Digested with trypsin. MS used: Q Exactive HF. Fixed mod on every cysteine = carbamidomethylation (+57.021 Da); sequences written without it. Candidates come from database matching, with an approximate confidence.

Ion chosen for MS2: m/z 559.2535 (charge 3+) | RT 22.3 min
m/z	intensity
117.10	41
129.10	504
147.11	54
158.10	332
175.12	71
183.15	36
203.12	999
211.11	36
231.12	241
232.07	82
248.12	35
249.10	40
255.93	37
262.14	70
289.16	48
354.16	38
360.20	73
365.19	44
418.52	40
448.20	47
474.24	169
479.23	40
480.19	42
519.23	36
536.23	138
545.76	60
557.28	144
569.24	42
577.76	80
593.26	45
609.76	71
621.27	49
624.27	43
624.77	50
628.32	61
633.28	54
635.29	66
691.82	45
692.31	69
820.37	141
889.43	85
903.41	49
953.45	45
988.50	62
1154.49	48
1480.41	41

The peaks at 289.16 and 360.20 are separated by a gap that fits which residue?
Here the gap is 71.04, a match for alanine (A) with its residue mass of 71.04.

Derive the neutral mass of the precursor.
M = (m/z − 1.00728) × 3 = 1674.739 Da.

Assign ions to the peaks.
175.12 is y1, 289.16 is y2, 360.20 is y3, 474.24 is y4, 621.27 is y5, 692.31 is y6, 820.37 is y7, 609.76 is y10^2+, 231.12 is b2, 557.28 is y5-CH4SO, 903.41 is y8-CH4SO, 577.76 is y10-CH4SO^2+, 519.23 is b9-H2O^2+, 203.12 is a2, 365.19 is VQH internal, 479.23 is VQHN internal

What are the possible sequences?
MVVQHNM(ox)QAM(ox)NANR - 98%